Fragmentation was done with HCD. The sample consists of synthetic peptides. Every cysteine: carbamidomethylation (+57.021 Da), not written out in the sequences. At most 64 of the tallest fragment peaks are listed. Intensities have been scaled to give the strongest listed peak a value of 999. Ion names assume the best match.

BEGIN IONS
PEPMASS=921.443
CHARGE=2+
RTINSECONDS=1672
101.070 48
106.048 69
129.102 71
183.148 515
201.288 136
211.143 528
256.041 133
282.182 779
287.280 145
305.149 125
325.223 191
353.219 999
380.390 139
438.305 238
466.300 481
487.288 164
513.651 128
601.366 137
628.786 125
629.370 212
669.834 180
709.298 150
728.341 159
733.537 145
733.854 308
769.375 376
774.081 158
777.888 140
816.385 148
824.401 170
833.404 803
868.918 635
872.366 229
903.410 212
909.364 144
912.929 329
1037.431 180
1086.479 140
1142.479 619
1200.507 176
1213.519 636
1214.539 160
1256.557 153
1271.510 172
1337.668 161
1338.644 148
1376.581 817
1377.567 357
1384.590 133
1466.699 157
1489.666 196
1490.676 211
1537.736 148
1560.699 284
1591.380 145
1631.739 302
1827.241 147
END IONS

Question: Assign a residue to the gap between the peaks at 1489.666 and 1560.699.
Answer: Gap of 71.033 observed, consistent with residue mass 71.037 for alanine (A).

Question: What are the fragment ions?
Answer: {"106.048": "y_1 +S", "305.149": "y_3 +QA", "1142.479": "y_11", "1213.519": "y_12 +A", "1376.581": "y_13 +Y", "1489.666": "y_14 +L", "1560.699": "y_15 +A", "1631.739": "y_16 +A", "816.385": "y_16²⁺", "211.143": "b_2 +PL", "282.182": "b_3 +A", "353.219": "b_4 +A", "466.300": "b_5 +L", "629.370": "b_6 +Y", "1337.668": "b_13", "1466.699": "b_14 +E", "733.854": "b_14²⁺", "1537.736": "b_15 +A", "769.375": "b_15²⁺", "833.404": "b_16²⁺ +Q", "868.918": "b_17²⁺ +A", "824.401": "b_16-H2O²⁺", "183.148": "a_2", "325.223": "a_4", "438.305": "a_5", "601.366": "a_6", "912.929": "parent-NH3²⁺", "101.070": "imm(Q)", "1490.676": "y_14 isotope"}

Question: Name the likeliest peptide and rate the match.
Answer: PLAALYAGHRGDDEAQAS (prob. 99%)

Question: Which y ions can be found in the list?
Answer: y1, y3, y11, y12, y13, y14, y15 and y16.

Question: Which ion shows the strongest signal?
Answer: The ion b_4 accounts for m/z 353.219: the first 4 residues (PLAA), charge 1+.

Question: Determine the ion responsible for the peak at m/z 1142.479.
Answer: mz=1142.479; ion=y_11; description=the last 11 residues (GHRGDDEAQAS), charge 1+

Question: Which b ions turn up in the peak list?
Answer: b2, b3, b4, b5, b6, b13, b14, b15, b16 and b17.